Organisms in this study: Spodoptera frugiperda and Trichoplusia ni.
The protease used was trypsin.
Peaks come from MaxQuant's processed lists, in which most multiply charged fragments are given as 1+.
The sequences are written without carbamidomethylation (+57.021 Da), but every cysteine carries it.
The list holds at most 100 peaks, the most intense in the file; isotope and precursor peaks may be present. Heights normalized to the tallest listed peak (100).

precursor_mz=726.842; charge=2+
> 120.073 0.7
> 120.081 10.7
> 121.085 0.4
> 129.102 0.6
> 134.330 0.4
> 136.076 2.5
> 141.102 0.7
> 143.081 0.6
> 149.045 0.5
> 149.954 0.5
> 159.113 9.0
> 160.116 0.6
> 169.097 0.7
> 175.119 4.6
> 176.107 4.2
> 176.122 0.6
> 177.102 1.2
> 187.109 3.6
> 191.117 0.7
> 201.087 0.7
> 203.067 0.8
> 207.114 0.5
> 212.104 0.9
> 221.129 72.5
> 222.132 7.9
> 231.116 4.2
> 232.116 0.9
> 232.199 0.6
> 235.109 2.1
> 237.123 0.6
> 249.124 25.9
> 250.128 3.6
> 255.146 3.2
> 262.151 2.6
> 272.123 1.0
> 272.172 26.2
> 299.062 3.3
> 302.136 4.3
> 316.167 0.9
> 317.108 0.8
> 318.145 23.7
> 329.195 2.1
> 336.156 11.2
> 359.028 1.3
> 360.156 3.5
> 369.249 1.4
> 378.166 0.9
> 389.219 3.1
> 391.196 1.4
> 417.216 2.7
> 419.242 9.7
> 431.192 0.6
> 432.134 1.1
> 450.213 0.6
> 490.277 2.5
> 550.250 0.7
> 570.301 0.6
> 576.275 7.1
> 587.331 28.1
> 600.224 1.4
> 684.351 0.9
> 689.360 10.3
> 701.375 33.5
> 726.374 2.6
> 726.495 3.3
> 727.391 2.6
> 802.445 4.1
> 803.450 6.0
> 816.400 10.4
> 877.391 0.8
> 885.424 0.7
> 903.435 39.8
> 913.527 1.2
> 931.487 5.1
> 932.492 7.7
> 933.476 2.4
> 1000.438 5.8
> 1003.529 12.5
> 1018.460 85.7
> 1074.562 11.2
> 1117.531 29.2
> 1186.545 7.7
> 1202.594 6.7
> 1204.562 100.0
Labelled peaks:
ion	m/z
imm. F	120.081
imm. F iso1	121.085
PA-CO internal	141.102
SV-CO internal	159.113
SV-CO internal iso1	160.116
PA internal	169.097
y1	175.119
y1 iso1	176.122
SV internal	187.109
DS internal	203.067
FS-CO internal	207.114
NP internal	212.104
a2	221.129
a2 iso1	222.132
b2-H2O	231.116
FS internal	235.109
b2	249.124
b2 iso1	250.128
y2-NH3	255.146
y2	272.172
SVD internal	302.136
PAF internal	316.167
SDN internal	317.108
b3-H2O	318.145
b3	336.156
b4-H2O	417.216
y3	419.242
DSDN internal	432.134
y4	490.277
b5	550.250
y5-NH3	570.301
y5	587.331
y6-NH3	684.351
y6	701.375
y7	816.400
y8-H2O	885.424
y8	903.435
y9	1018.460
y10	1117.531
y11-H2O	1186.545
y11	1204.562
Call: TFSVDSDNPAFPR
Reliability: 99%
Modifications: none; Theoretical neutral mass: 1451.6681 Da; Intensity explained: 82%